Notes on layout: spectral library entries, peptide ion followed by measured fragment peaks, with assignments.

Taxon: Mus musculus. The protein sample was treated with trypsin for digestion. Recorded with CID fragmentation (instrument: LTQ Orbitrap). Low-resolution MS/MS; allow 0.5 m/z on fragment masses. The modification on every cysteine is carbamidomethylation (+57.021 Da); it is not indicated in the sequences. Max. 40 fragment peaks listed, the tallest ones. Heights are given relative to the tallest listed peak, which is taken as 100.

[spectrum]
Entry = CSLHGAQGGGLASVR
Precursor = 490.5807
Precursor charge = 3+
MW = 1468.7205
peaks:
322.36 9
361.34 34 = y3
362.43 8 = y3 isotope
369.50 8
377.87 26 = b7^2
378.95 8
397.69 7
406.41 20 = b8^2
414.04 7 = y9-18^2
422.83 12 = y9^2
426.41 9
432.35 100 = y4
433.35 20 = y4 isotope
434.84 24 = b9^2
454.59 15
463.42 39 = b10^2
472.15 10
473.08 7
478.69 8
481.05 22
482.07 25
505.92 33
510.99 22 = b11-18^2
511.83 7
519.92 58 = b11^2
545.39 14 = y5
546.50 16 = b12-18^2 or y12-18^2
555.22 19
556.02 13
598.98 9 = b13^2
602.49 24 = y6
612.19 6 = y13^2
626.32 12 = b6
659.48 14 = y7
660.44 7 = y7 isotope
716.47 32 = y8
717.55 7 = y8 isotope
754.47 11 = b7
925.52 15 = b10
926.55 8 = b10 isotope
Assignment confidence: high, 99%